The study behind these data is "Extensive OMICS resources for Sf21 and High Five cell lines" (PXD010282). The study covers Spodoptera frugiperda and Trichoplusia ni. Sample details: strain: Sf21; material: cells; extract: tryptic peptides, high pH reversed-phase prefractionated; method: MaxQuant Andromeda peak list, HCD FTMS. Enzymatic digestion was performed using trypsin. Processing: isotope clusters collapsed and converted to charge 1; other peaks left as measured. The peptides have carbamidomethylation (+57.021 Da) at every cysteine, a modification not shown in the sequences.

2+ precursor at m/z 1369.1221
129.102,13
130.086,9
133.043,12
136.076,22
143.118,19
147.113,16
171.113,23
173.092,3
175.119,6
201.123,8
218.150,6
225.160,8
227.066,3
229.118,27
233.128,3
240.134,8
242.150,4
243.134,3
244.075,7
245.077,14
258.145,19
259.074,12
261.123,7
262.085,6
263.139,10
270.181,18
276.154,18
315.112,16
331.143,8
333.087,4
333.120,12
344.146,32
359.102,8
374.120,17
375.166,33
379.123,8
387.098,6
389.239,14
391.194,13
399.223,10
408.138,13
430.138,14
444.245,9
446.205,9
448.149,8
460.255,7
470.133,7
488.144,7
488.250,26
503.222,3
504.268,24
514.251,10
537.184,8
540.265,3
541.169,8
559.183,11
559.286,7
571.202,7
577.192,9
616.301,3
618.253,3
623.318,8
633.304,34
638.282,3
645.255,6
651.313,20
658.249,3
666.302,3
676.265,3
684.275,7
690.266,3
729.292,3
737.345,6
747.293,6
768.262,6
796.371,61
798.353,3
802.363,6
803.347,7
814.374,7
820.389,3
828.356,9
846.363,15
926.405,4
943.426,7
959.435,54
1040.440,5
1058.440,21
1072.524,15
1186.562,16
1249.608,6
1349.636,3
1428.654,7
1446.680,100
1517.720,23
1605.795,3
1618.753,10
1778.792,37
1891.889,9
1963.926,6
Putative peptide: GIVEDCTAICTAPYNLYYEDLEK
Match probability: 0.99
Mods: only the fixed ones | Elemental formula: C120H181N27O42S2 | Explained intensity: 73% | Backbone bonds with an ion: 19 of 22 | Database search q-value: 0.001 | Species: Spodoptera frugiperda | Neutral mass: 2736.230 Da
Explained peaks: 147.11: y1 +K, 276.15: y2 +E, 389.24: y3 +L, 504.27: y4 +D, 633.30: y5 +E, 796.37: y6 +Y, 1072.52: y8 +LY, 1186.56: y9 +N, 1349.64: y10 +Y, 1446.68: y11 +P, 1517.72: y12 +A, 1618.75: y13 +T, 1891.89: y15 +IC, 171.11: b2 +GI, 270.18: b3 +V, 399.22: b4 +E, 514.25: b5 +D, 846.36: b8 +CTA, 959.44: b9 +I, 1778.79: b16, 129.10: y1-H2O, 130.09: y1-NH3, 258.15: y2-H2O, 1428.65: y11-H2O, 828.36: b8-H2O, 143.12: a2, 173.09: int TA, 201.12: int VE-CO, 227.07: int ED-H2O, 229.12: int VE, 233.13: int PY-CO, 243.13: int LE, 244.08: int CT-H2O, 245.08: int ED, 261.12: int PY, 262.09: int CT, 315.11: int CTA-H2O, 333.12: int CTA, 344.15: int VED, 375.17: int PYN, 391.19: int YNL, 408.14: int YED, 446.21: int CTAI, 448.15: int DCTA, 488.25: int PYNL, 571.20: int YYED, 651.31: int PYNLY, 814.37: int PYNLYY, 133.04: imm(C(cam)), 136.08: imm(Y)